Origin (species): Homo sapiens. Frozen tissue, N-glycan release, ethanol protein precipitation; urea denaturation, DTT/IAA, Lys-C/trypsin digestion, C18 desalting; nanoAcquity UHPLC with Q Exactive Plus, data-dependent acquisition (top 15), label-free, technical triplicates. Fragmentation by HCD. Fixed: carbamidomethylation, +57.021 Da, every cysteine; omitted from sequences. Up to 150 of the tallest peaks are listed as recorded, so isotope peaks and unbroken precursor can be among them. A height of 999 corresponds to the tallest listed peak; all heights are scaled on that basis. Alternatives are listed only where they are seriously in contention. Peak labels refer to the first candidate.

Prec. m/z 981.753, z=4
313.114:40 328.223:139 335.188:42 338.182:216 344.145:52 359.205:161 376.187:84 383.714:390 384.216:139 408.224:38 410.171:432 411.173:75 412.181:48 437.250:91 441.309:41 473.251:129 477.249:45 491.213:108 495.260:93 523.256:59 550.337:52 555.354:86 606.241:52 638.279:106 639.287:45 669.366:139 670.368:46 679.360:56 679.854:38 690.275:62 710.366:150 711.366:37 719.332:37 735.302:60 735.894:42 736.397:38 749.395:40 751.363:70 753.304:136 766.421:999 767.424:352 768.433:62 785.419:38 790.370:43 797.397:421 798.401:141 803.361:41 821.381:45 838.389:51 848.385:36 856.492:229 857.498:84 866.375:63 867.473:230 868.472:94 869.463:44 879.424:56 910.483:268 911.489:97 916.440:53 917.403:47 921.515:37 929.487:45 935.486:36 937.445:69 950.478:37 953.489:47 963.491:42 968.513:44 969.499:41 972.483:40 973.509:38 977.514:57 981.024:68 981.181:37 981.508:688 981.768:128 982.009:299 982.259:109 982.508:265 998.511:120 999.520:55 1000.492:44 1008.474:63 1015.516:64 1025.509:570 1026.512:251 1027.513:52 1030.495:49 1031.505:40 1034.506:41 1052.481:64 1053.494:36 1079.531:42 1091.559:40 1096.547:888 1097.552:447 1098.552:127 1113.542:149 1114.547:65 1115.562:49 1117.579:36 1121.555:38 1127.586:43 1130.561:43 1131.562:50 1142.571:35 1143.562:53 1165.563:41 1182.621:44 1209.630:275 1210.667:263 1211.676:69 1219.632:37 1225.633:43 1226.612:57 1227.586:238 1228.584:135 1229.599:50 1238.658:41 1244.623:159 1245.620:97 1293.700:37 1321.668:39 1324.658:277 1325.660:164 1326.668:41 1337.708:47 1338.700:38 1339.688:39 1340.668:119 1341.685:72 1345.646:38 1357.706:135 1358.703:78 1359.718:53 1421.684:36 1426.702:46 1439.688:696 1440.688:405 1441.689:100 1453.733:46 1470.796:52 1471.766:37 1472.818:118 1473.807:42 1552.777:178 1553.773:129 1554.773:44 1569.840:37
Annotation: 359.205 (y3 +PSR); 473.251 (y4 +N); 669.366 (y6 +PV); 335.188 (y6^2); 766.421 (y7 +P); 383.714 (y7^2); 867.473 (y8 +T); 998.511 (y9 +M); 1113.542 (y10 +D); 1227.586 (y11 +N); 1340.668 (y12 +L); 1453.733 (y13 +L); 328.223 (b3 +TLI); 441.309 (b4 +L); 555.354 (b5 +N); 968.513 (b9); 1244.623 (b11 +FE); 1357.706 (b12 +I); 1470.796 (b13 +L); 1569.840 (b14 +V); 749.395 (y7-NH3); 1226.612 (b11-H2O); 1339.688 (b12-H2O); 981.508 (precursor^4); 408.224 (int(PPVN)); 495.260 (int(PVNPS)); 690.275 (int(PDNSFE)); 384.216 (y7^2 13C); 670.368 (y6 13C); 767.424 (y7 13C); 768.433 (y7 13C2); 868.472 (y8 13C); 999.520 (y9 13C); 1114.547 (y10 13C); 1228.584 (y11 13C); 1245.620 (b11 13C); 1358.703 (b12 13C)
Leading candidate: TLILNPDNSFEILVDQSVVNSGNLLNDMTPPVNPSR picked at isotope +1 (moderate, 80%)